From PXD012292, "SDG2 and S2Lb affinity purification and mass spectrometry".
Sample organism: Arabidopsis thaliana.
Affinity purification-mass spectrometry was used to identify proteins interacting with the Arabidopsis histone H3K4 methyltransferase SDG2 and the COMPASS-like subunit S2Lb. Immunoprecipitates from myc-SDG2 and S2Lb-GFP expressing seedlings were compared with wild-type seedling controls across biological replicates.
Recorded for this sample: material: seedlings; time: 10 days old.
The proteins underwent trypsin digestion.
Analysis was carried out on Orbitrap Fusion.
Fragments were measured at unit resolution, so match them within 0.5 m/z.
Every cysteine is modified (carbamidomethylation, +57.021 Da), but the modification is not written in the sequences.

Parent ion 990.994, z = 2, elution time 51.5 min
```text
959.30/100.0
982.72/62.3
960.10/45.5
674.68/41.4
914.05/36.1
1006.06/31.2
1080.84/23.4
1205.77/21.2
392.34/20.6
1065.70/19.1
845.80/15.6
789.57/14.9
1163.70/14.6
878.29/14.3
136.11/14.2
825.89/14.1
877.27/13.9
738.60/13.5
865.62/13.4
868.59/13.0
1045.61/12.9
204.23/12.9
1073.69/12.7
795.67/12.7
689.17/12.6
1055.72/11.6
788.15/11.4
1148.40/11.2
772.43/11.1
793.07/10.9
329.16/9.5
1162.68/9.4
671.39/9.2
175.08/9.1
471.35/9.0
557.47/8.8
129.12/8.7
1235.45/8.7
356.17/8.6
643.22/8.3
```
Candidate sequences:
1. DLYINQAVQM(+15.99)DISGNRK | fairly confident
Mods: oxidation on M10
Elemental formula: C83H137N25O29S
Intensity explained: 21%
Bonds covered: 6 of 16
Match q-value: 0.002
Source protein: Small ribosomal subunit protein eS7y (RPS7B, Q9M885)
Location: 43-59
Species: Arabidopsis thaliana
Neutral mass: 1979.973 Da
Assignments:
| m/z | ion |
|---|---|
| 136.11 | immonium Y |
| 392.34 | b3 |
| 674.68 | y6 |
| 772.43 | y7-NH3 |
| 789.57 | y7 |
| 795.67 | y14++ |
| 877.27 | y15++ |
| 1045.61 | b9 |
| 1163.70 | y10 |